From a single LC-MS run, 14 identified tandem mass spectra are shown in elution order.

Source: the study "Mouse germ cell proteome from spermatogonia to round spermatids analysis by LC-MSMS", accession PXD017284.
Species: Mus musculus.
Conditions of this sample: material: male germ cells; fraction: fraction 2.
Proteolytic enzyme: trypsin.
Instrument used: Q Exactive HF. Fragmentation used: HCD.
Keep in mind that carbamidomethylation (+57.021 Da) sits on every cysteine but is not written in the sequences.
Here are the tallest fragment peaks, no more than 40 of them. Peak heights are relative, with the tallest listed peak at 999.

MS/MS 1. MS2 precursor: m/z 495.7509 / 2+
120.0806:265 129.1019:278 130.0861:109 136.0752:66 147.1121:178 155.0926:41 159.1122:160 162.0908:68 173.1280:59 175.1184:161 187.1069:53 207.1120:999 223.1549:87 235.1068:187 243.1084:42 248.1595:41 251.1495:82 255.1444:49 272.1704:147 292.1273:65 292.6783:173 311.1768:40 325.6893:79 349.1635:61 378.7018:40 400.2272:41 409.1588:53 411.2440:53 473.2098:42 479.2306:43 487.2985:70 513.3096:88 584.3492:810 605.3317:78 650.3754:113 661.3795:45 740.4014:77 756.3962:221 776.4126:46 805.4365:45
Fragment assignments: y1 = 175.12; y2 = 272.17; y4 = 487.30; y5 = 584.35; y5^2 = 292.68; y7 = 756.40; y7^2 = 378.70; b2 = 235.11; b3 = 292.13; y2-17 = 255.14; a2 = 207.11; immonium F = 120.08
Suggested sequence: SFGDPSKPR, near certain

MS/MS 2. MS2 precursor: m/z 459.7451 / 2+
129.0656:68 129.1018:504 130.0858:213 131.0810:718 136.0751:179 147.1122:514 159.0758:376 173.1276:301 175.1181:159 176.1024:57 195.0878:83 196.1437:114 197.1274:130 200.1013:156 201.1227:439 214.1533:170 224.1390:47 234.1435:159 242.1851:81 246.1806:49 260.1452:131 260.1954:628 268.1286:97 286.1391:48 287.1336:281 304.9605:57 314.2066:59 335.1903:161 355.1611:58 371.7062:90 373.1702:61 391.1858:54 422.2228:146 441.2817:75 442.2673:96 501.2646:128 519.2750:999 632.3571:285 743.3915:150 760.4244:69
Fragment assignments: y1 = 147.11; y2 = 234.14; y3 = 335.19; y4 = 422.22; y5 = 519.28; y6 = 632.36; b2 = 159.08; b3 = 287.13; y1-18 = 129.10; y1-17 = 130.09; y5-18 = 501.26; y7-17 = 743.39; y7-18^2 = 371.71; a2 = 131.08; int(AQ) = 200.10; int(PST-18) = 268.13; int(PST) = 286.14; int(PSTS) = 373.17
Suggested sequence: SAQLPSTSK, near certain

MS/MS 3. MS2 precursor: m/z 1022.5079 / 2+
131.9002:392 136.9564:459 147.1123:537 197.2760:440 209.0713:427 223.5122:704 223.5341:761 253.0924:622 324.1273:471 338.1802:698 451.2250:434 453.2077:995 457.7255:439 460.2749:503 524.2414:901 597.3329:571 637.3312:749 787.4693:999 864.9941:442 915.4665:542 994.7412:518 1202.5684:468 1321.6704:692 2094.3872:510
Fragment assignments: y1 = 147.11; y4 = 460.27; y5 = 597.33; b3 = 338.18; b4 = 453.21; b5 = 524.24; b6 = 637.33; int(HDA) = 324.13; int(IHEA) = 451.23
Suggested sequence: SLHDALSGHTSNNIHEAIK, very likely

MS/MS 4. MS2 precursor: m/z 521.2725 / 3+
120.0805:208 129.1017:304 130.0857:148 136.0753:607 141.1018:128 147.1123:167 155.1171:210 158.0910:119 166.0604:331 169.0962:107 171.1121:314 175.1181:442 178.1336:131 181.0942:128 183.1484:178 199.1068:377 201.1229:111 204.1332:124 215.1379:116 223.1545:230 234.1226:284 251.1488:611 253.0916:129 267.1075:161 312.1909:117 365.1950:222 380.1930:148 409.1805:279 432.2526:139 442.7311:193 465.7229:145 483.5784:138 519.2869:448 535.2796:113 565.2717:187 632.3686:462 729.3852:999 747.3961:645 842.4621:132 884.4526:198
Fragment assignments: y1 = 175.12; y4 = 432.25; y5 = 519.29; y6 = 632.37; y7 = 747.40; y8 = 884.45; y8^2 = 442.73; y13^3 = 483.58; b2 = 251.15; b3 = 380.19; b8^2 = 465.72; y1-17 = 158.09; y7-18 = 729.39; y7-18^2 = 365.20; a2 = 223.15; int(VA) = 171.11; int(LS) = 201.12; int(HD) = 253.09; int(HE) = 267.11
Suggested sequence: LHELNAHDLSSVAR, near certain

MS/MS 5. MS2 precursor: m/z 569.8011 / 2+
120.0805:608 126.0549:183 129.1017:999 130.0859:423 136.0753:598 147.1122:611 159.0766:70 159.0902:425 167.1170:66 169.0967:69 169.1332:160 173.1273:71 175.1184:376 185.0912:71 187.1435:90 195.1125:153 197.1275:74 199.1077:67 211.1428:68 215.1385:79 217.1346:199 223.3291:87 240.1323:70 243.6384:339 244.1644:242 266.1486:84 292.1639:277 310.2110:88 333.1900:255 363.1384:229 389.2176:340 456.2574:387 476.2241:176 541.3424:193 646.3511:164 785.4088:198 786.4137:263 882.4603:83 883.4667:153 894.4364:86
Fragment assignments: y1 = 147.11; y2 = 333.19; y5 = 646.35; y1-18 = 129.10; y1-17 = 130.09; b3-17 = 363.14; b4-17 = 476.22; immonium W = 159.09
Suggested sequence: QNHLLAEWK, very likely

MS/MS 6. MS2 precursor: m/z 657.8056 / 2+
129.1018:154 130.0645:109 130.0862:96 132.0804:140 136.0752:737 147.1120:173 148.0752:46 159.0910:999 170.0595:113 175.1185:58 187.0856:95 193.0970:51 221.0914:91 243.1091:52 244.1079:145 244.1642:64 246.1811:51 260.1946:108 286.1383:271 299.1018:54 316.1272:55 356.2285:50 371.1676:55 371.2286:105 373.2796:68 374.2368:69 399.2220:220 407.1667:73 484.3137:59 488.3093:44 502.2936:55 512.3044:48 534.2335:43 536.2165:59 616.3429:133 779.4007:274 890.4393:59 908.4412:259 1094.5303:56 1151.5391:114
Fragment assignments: y1 = 147.11; y2 = 246.18; y3 = 374.24; y4 = 502.29; y5 = 616.34; y6 = 779.40; y7 = 908.44; y8 = 1094.53; y9 = 1151.54; b2 = 221.09; b3 = 407.17; b4 = 536.22; y1-18 = 129.10; y1-17 = 130.09; y3-18 = 356.23; y7-18 = 890.44; a2 = 193.10; int(NQ) = 243.11; int(GW) = 244.11; int(WE) = 316.13; int(NQQ) = 371.17; immonium Y = 136.08; immonium W = 159.09
Suggested sequence: YGWEYNQQVK, near certain

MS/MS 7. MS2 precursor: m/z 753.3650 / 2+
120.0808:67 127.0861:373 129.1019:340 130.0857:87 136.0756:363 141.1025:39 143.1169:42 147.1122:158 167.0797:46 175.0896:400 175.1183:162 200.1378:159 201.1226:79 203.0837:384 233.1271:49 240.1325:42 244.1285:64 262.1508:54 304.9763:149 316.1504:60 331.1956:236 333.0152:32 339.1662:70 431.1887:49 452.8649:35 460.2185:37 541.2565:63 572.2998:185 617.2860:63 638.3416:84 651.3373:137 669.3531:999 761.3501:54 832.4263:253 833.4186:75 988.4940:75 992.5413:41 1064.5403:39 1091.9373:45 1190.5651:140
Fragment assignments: y1 = 147.11; y3 = 331.20; y6 = 572.30; y7 = 669.35; y10 = 988.49; y12 = 1190.57; b2 = 203.08; b4 = 431.19; y1-18 = 129.10; y1-17 = 130.09; y7-18 = 651.34; a2 = 175.09; int(SGV) = 244.13; int(LDS) = 316.15; int(PPGS) = 339.17; immonium Y = 136.08
Suggested sequence: AMLDSGVYPPGSPSK, near certain

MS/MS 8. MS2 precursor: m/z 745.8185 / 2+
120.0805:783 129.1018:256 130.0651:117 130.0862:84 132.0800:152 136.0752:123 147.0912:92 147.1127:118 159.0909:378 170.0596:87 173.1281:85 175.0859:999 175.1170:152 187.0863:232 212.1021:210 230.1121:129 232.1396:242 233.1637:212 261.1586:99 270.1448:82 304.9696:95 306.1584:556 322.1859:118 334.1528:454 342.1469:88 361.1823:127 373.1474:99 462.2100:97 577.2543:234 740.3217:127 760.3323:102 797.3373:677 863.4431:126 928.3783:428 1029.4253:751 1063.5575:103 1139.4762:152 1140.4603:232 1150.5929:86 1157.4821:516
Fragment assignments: y1 = 175.12; y2 = 232.14; y3 = 361.18; y5 = 577.25; y6 = 740.32; y7 = 797.34; y8 = 928.38; y9 = 1029.43; y10 = 1157.48; b2 = 334.15; b3 = 462.21; y10-18 = 1139.48; y10-17 = 1140.46; a2 = 306.16; int(QT-18) = 212.10; int(QT) = 230.11; immonium F = 120.08; immonium Y = 136.08; immonium W = 159.09
Suggested sequence: FWQTMGYSEEGR, near certain

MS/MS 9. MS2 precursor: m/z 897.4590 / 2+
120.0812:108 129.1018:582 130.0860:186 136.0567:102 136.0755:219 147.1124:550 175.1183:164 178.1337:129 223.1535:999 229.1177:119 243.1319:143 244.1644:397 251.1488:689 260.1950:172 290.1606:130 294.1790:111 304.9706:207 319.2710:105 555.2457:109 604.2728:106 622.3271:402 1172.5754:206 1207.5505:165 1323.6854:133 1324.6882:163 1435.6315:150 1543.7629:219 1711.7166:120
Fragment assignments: y1 = 147.11; y2 = 260.20; y10 = 1172.58; y14 = 1543.76; b2 = 251.15; b6 = 622.33; b11 = 1207.55; b11^2 = 604.27; b13 = 1435.63; y1-18 = 129.10; y1-17 = 130.09; b3-18 = 290.16; a2 = 223.15; int(VE) = 229.12
Suggested sequence: HIGSINPNCDVVEVIK, very likely

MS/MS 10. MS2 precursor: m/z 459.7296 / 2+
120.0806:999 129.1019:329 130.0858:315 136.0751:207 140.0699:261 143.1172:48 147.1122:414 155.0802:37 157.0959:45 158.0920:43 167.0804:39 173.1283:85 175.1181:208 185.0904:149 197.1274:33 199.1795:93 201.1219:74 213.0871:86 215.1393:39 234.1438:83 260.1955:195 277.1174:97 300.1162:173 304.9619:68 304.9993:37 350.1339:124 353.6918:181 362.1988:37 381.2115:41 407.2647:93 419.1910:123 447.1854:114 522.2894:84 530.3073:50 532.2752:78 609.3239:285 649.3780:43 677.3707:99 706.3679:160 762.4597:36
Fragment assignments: y1 = 147.11; y2 = 260.20; y3 = 407.26; y4 = 522.29; y5 = 609.32; y6 = 706.37; y6^2 = 353.69; b2 = 213.09; y1-18 = 129.10; y1-17 = 130.09; a2 = 185.09; int(PSD) = 300.12; int(SDF) = 350.13; int(PSDF) = 447.19; immonium F = 120.08
Suggested sequence: [Gln->pyro-Glu]-QTPSDFLK, near certain

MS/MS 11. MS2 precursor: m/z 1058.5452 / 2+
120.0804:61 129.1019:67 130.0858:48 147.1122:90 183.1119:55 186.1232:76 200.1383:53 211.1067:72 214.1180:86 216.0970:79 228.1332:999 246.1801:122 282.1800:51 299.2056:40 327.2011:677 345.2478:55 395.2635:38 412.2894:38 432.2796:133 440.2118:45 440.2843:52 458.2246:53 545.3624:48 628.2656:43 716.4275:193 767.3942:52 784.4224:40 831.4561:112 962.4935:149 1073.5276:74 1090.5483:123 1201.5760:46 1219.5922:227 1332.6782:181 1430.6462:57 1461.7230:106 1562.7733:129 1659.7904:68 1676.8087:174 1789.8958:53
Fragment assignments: y1 = 147.11; y2 = 246.18; y3 = 345.25; y4 = 432.28; y5 = 545.36; y7 = 716.43; y8 = 831.46; y9 = 962.49; y10 = 1090.55; y11 = 1219.59; y12 = 1332.68; y13 = 1461.72; y14 = 1562.77; y15 = 1676.81; y16 = 1789.90; b2 = 228.13; b3 = 327.20; b4 = 440.28; b7 = 784.42; y1-18 = 129.10; y1-17 = 130.09; y10-17 = 1073.53; y11-18 = 1201.58; y15-17 = 1659.79; b2-17 = 211.11; b7-17 = 767.39; a2 = 200.14; a3 = 299.21; a4 = 412.29; int(NV-28) = 186.12; int(NV) = 214.12; int(NT) = 216.10; int(LNTE) = 458.22
Suggested sequence: INVLNTELEQMDGNLSVVK, near certain

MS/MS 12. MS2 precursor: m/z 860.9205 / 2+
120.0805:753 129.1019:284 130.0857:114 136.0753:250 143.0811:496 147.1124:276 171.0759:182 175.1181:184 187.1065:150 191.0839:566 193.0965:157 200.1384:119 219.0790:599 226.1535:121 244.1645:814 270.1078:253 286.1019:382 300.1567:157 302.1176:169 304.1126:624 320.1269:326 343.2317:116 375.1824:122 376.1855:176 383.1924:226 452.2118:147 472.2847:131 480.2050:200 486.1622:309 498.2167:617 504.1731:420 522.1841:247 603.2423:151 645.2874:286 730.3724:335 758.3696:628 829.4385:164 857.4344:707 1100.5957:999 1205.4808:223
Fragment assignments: y1 = 147.11; y2 = 244.16; y3 = 343.23; y10 = 1100.60; b2 = 219.08; b3 = 320.13; b5 = 522.18; y1-18 = 129.10; y1-17 = 130.09; y2-18 = 226.15; b3-18 = 302.12; b5-18 = 504.17; b6-18 = 603.24; a2 = 191.08; int(PGD) = 270.11; int(TSD-18) = 286.10; int(TSD) = 304.11; int(LDF) = 376.19; int(PGDL) = 383.19; int(PGDLD) = 498.22; int(PGDLDF) = 645.29; immonium F = 120.08
Suggested sequence: SMTSDVPGDLDFLVPK, very likely

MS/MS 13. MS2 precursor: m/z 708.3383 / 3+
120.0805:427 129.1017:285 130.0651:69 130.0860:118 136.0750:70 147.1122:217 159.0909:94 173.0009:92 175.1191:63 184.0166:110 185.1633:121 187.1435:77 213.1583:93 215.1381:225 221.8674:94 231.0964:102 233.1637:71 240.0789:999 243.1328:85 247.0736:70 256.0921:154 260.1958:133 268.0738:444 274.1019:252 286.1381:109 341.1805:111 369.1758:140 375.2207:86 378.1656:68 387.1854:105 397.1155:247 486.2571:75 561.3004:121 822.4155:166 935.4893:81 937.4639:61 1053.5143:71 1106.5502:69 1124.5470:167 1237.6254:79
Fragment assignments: y1 = 147.11; y2 = 260.20; y3 = 375.22; y4 = 561.30; y6 = 822.42; y7 = 935.49; y9 = 1106.55; b3 = 274.10; b4 = 387.19; b5 = 486.26; y1-18 = 129.10; y1-17 = 130.09; b3-18 = 256.09; b4-18 = 369.18; int(LGD) = 286.14; immonium F = 120.08; immonium W = 159.09
Suggested sequence: GDTLVLGDMDGNLNFWDLK, near certain

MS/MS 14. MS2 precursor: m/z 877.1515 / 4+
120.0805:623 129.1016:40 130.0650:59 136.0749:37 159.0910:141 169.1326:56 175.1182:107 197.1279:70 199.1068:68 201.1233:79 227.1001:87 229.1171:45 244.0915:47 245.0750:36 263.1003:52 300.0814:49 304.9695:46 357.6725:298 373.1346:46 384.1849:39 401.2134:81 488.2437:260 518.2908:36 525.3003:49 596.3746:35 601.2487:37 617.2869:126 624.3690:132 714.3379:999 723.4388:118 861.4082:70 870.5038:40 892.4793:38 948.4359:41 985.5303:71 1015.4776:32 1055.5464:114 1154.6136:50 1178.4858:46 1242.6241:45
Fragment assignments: y1 = 175.12; y3 = 401.21; y4 = 488.24; y5 = 617.29; y6 = 714.34; y6^2 = 357.67; y7 = 861.41; y8 = 948.44; y10 = 1178.49; b2 = 197.13; b7 = 624.37; b8 = 723.44; b9 = 870.50; b10 = 985.53; b12 = 1242.62; y3-17 = 384.18; a2 = 169.13; a7 = 596.37; int(PE-28) = 199.11; int(PE) = 227.10; int(DE) = 245.08; int(FD) = 263.10; int(DEQ) = 373.13; int(PVGTGL) = 525.30; immonium F = 120.08; immonium W = 159.09
Suggested sequence: VPVGTGLVFDEQLNDFHCLWDDSFPESPER, very likely